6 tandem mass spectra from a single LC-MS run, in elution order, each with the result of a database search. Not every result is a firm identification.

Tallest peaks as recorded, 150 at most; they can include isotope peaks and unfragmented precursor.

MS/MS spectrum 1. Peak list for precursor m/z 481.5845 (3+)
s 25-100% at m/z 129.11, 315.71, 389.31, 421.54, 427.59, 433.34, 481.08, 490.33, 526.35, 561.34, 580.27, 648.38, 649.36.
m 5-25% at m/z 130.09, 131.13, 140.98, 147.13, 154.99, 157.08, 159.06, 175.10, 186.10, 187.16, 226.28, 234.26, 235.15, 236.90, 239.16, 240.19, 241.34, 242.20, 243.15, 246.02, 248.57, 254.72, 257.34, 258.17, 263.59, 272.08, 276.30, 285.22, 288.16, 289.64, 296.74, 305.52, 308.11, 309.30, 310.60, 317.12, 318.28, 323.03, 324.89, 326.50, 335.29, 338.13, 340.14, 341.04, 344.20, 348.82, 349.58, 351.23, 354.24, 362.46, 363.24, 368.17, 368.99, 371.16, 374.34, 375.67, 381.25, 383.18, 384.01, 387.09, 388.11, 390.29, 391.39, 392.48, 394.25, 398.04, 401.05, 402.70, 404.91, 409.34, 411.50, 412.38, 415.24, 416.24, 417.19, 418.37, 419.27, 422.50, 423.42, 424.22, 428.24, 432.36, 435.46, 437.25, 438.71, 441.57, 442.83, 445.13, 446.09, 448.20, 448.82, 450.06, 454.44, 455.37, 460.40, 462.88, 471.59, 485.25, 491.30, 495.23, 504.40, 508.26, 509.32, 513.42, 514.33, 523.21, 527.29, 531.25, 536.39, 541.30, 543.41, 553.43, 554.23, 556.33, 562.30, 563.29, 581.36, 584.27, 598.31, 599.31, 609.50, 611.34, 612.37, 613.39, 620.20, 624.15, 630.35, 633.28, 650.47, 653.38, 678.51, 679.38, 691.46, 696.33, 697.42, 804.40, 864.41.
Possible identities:
1) KETS(ph)IGVSATGGKK	possible, 50%
2) KET(ph)SIGVSATGGKK	possible, 50%
These differ only in where the modification sits.
Peaks accounted for (best match):
129.11	y1-H2O
147.13	y1
240.19	b2-H2O
324.89	y7^2
374.34	y8^2
389.31	y4
390.29	y4 M+1
428.24	b4-H3PO4 or b9-H3PO4^2
490.33	y5
491.30	y5 M+1
508.26	b4-H2O
526.35	b4
527.29	b4 M+1
541.30	b5-H3PO4
556.33	b11^2
561.34	y6
598.31	b6-H3PO4
599.31	b6-H3PO4 M+1
648.38	y7
649.36	y7 M+1
696.33	b6
697.42	b7-H3PO4
804.40	y9
864.41	b8-H2O

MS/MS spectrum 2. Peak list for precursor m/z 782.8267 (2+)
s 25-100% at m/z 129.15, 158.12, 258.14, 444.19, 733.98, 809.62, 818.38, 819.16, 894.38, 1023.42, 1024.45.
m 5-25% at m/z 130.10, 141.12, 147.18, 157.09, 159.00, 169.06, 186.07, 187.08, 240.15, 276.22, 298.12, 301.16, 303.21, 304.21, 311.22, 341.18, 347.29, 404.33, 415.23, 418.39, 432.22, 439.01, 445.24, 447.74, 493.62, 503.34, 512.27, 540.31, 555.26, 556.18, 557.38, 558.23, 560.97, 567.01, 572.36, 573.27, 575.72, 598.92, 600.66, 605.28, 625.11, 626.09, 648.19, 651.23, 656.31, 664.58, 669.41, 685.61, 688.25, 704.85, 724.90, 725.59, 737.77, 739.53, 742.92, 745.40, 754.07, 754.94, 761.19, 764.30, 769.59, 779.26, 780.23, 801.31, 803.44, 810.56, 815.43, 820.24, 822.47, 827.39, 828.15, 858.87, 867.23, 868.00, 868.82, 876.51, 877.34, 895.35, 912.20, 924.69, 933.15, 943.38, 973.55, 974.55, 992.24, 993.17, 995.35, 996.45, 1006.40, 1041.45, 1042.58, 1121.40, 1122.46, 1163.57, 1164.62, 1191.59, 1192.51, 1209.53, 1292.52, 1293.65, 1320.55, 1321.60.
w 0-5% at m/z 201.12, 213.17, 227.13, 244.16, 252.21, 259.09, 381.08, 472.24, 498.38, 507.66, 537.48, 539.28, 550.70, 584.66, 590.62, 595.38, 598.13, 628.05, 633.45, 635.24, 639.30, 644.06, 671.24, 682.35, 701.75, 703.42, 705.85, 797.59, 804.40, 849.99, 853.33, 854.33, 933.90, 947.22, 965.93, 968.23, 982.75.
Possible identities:
1) RFQYS(ph)DDEPAEK	confident, 99%
Peaks accounted for:
129.15	a1 or y1-H2O
147.18	y1
258.14	y2-H2O
276.22	y2 or a2
347.29	y3
404.33	a3
415.23	b3-NH3
432.22	b3
444.19	y4
445.24	y4 M+1
555.26	y5-H2O
560.97	b9-H3PO4^2
573.27	y5
595.38	b4
688.25	y6
733.98	prec-H3PO4^2
745.40	b5-NH3
779.26	b6-H3PO4
780.23	b6-H3PO4 M+1
803.44	y7
804.40	y7 M+1
894.38	b7-H3PO4
895.35	b7-H3PO4 M+1
992.24	b7
993.17	b7 M+1
1023.42	b8-H3PO4
1024.45	b8-H3PO4 M+1
1121.40	b8
1122.46	b8 M+1
1163.57	y10-H3PO4
1164.62	y10-H3PO4 M+1
1191.59	b10-H3PO4
1192.51	b10-H3PO4 M+1
1320.55	b11-H3PO4
1321.60	b11-H3PO4 M+1

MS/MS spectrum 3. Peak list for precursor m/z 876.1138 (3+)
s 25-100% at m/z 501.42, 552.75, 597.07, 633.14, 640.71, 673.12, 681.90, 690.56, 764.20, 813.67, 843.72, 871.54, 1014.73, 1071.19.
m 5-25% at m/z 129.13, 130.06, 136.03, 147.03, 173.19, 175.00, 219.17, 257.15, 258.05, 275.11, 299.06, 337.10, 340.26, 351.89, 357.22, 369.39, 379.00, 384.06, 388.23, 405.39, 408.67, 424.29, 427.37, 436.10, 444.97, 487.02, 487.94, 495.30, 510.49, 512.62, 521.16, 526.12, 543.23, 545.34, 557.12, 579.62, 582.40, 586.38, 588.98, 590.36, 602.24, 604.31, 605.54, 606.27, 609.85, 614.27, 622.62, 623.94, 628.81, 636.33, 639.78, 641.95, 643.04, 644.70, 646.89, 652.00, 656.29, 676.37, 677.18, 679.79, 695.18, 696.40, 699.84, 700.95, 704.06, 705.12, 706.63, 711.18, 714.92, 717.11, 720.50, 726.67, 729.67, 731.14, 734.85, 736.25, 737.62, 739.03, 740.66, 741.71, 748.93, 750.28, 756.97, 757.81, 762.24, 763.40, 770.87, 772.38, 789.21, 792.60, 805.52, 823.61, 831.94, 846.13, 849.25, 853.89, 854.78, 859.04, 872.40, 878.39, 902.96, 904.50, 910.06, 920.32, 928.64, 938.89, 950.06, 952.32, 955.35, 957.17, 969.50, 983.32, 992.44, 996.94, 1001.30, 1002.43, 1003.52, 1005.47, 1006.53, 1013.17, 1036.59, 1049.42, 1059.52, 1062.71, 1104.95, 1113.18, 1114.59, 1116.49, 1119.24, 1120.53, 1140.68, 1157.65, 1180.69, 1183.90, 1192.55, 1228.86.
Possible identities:
1) RRIS(ph)TC(cam)PSTASTAGVVDNATLIQK	unlikely, 30%
2) RRISTC(cam)PS(ph)TASTAGVVDNATLIQK	unlikely, 15%
3) RRIST(ph)C(cam)PSTASTAGVVDNATLIQK	unlikely, 15%
4) RRISTC(cam)PSTAS(ph)TAGVVDNATLIQK	unlikely, 15%
5) another sequence or form	unlikely, 25%
These differ only in where the modification sits.
Peaks accounted for (best match):
147.03	y1
275.11	y2
388.23	y3
495.30	b4-H3PO4
501.42	y4
602.24	y5
673.12	y6
699.84	b12^2 or y14-H2O^2
764.20	b14^2 or b15-H3PO4^2
813.67	b15^2
843.72	prec-H3PO4^3
871.54	b17-H3PO4^2
1013.17	b19^2
1071.19	b21-H3PO4^2
1157.65	y11 or y22^2

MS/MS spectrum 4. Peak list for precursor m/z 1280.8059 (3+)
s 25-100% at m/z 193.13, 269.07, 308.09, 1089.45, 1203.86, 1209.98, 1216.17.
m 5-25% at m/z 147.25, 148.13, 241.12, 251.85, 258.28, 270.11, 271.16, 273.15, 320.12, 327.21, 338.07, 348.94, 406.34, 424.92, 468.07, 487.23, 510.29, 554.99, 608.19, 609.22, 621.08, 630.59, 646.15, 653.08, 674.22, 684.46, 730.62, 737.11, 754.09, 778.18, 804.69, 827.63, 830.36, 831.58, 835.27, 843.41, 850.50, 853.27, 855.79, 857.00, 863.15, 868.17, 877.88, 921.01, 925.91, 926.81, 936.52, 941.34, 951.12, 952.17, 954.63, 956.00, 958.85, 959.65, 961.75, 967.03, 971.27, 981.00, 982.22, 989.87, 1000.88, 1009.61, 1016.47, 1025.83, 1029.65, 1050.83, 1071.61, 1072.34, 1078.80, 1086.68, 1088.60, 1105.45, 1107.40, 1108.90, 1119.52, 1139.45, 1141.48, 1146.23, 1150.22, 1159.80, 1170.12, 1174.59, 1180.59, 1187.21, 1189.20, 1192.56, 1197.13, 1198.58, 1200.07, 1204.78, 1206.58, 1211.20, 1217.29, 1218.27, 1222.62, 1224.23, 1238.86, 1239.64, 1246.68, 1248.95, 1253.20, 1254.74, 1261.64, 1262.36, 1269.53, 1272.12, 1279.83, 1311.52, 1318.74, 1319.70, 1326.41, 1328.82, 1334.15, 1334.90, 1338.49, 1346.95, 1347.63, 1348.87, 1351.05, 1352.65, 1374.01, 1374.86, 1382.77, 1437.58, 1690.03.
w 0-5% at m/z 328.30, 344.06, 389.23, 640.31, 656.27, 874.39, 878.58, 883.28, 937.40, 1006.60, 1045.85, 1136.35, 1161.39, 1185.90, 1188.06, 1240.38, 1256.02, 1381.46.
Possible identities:
1) HMS(ph)GDEDES(ph)GDDREEEEEEEEEEEGRLDLEK	probable, 90%
Peaks accounted for:
147.25	y1
241.12	a2
269.07	b2
320.12	b6-H3PO4^2
338.07	b3-H3PO4
389.23	y3
487.23	y4-NH3
608.19	b5
609.22	y10^2
737.11	b6
830.36	y7
883.28	b8-H3PO4
959.65	y8
989.87	b16^2
1088.60	y9
1187.21	b10-H2O
1188.06	b10-H2O M+1
1189.20	b29^3
1203.86	y19^2
1318.74	y21^2

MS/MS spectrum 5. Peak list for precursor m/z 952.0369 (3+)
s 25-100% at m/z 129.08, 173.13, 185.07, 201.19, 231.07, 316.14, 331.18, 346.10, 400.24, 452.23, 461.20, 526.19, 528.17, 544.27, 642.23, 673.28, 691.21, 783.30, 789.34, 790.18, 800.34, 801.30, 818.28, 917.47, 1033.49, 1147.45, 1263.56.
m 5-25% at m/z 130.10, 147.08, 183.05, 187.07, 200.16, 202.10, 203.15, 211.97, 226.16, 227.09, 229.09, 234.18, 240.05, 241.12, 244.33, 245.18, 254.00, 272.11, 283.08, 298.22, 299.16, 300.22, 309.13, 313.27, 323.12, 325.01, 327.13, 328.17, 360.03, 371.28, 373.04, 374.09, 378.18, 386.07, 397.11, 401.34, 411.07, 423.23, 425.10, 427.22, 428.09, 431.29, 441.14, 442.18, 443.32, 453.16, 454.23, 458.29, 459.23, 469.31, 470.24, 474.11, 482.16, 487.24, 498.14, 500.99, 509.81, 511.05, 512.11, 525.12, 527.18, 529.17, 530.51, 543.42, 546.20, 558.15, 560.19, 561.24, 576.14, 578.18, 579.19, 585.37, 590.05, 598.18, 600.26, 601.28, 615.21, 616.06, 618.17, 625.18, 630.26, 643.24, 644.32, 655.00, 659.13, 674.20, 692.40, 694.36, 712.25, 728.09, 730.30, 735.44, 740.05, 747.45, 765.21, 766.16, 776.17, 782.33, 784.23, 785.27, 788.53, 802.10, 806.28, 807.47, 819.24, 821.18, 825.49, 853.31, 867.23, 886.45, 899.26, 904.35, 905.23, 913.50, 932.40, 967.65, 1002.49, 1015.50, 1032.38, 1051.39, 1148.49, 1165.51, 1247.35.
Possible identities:
1) EAGSNSSNAISLDDDDDDEDFGSS(ph)PSK	probable, 95%
Peaks accounted for:
147.08	y1
173.13	a2
201.19	b2
234.18	y2
331.18	y3
400.24	y4-H3PO4
401.34	y4-H3PO4 M+1
459.23	b5
487.24	y5-H3PO4
498.14	y4
544.27	y6-H3PO4
546.20	b6
585.37	y5
642.23	y6
643.24	y6 M+1
747.45	y13^2 or b8
789.34	y7
790.18	y7 M+1
800.34	b9-H2O
818.28	b9
819.24	b9 M+1
904.35	y8
1033.49	y9 or b20^2
1165.51	y11-H3PO4
1263.56	y11

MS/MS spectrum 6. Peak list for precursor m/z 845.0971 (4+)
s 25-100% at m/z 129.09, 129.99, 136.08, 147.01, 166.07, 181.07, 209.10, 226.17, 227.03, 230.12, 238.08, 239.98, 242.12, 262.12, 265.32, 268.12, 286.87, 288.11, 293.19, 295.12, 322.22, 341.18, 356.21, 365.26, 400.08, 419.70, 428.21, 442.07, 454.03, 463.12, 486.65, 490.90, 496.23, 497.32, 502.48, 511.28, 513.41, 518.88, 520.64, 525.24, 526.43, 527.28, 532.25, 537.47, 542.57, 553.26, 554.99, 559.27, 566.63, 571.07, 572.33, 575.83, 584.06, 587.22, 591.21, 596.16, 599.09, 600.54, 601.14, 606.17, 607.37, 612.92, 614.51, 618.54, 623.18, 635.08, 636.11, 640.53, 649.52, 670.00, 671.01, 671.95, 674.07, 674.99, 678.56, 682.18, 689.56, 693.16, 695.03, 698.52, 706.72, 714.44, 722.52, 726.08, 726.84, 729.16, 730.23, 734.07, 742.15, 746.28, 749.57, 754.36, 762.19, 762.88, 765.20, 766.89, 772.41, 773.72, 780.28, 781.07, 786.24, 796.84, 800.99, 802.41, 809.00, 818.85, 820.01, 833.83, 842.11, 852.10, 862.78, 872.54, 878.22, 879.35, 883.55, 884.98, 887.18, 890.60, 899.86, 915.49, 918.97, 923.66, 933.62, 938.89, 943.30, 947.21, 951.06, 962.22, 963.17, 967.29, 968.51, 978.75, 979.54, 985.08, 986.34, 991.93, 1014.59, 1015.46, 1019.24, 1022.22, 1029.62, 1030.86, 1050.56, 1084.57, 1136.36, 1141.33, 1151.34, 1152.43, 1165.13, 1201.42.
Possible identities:
1) TQSS(ph)ES(ph)RLYELSAEDLEKEEEEEDEDK	unlikely, 25%
2) TQS(ph)S(ph)ESRLYELSAEDLEKEEEEEDEDK	unlikely, 25%
3) TQS(ph)SES(ph)RLYELSAEDLEKEEEEEDEDK	unlikely, 20%
4) T(ph)QSSES(ph)RLYELSAEDLEKEEEEEDEDK	unlikely, 5%
5) another sequence or form	unlikely, 25%
These differ only in where the modification sits.
Peaks accounted for (best match):
136.08	Imm-Y
147.01	y1
230.12	b2
262.12	y2
635.08	y5
640.53	y10^2
818.85	y13^2
862.78	b14-NH3^2 or b14-H2O^2
883.55	y14^2
918.97	y15^2
1022.22	y8
1151.34	y9
1152.43	y9 M+1
1165.13	y19^2

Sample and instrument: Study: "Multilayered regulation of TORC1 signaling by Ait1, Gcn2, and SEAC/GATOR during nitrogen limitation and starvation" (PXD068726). The sample was prepared from Saccharomyces cerevisiae. The study examines how the TORC1 regulators Ait1, Gcn2 and SEAC/GATOR tune TORC1 signalling in budding yeast as cells shift from glutamine to proline medium and then to complete nitrogen starvation. Phosphoproteomics, with total protein measured from the enrichment flow-through, is compared across mutant strains and nitrogen conditions. Peptides were generated by digestion with trypsin. The instrument was Orbitrap Fusion Lumos. Expect fragment mass errors of up to 0.5 m/z.